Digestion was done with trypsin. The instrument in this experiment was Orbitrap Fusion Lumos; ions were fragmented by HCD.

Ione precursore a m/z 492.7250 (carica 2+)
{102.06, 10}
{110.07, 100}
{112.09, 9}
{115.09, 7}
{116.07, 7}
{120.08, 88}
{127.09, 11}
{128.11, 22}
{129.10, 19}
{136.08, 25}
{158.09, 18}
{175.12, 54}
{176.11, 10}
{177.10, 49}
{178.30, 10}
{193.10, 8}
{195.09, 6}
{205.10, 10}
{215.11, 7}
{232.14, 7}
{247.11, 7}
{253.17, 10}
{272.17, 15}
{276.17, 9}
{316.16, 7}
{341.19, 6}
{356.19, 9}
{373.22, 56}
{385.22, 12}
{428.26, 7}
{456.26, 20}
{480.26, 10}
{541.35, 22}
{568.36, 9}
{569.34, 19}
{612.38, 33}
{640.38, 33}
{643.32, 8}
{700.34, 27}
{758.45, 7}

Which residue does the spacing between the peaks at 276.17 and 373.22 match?
The two peaks differ by 97.05; this matches proline (P), residue mass 97.05.

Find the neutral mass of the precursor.
983.435 Da [(m/z − 1.00728) × 2].

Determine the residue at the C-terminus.
It is arginine (R).

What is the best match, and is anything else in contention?
GFEYDPTR, probability 90%

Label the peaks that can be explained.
{"immonium F": 120.08, "y3": 373.22, "y1": 175.12, "a2": 177.10, "immonium Y": 136.08, "y1-17": 158.09, "b2": 205.10, "immonium E": 102.06, "immonium R-17": 112.09, "y2": 276.17, "y3-17": 356.19}
Likely also present: IRDAIAHGYFTGR/3 at m/z 492.93, with y2 232.14, b3 385.22, b4 456.26, y4 480.26, b5 569.34, b6 640.38, y5 643.32, y6 700.34